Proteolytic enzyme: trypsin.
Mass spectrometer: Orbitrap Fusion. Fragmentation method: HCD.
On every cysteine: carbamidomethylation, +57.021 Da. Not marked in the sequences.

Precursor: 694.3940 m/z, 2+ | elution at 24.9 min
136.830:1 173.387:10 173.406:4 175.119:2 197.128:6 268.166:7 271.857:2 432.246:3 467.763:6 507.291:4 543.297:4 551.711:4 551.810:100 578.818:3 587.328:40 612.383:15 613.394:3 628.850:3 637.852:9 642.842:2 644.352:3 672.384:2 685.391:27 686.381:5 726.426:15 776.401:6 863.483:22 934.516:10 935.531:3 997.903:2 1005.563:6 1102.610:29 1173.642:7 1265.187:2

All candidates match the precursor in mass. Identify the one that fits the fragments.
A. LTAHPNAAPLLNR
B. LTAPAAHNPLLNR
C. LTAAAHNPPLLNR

B, i.e. LTAPAAHNPLLNR. Match counts for b and y ions: 8 for A, 14 for B and 8 for C.

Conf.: 0.99
Marked peaks:
175.119: y1
197.128: b2-H2O
268.166: b3-H2O
432.246: y7^2
467.763: y8^2
507.291: b6-H2O
543.297: y10-NH3^2
551.810: y10^2
578.818: y11-NH3^2
587.328: y11^2
612.383: y5
628.850: y12-H2O^2
637.852: y12^2
644.352: b7-H2O
685.391: precursor-H2O^2
726.426: y6
776.401: b8
863.483: y7
934.516: y8
1005.563: y9
1102.610: y10
1173.642: y11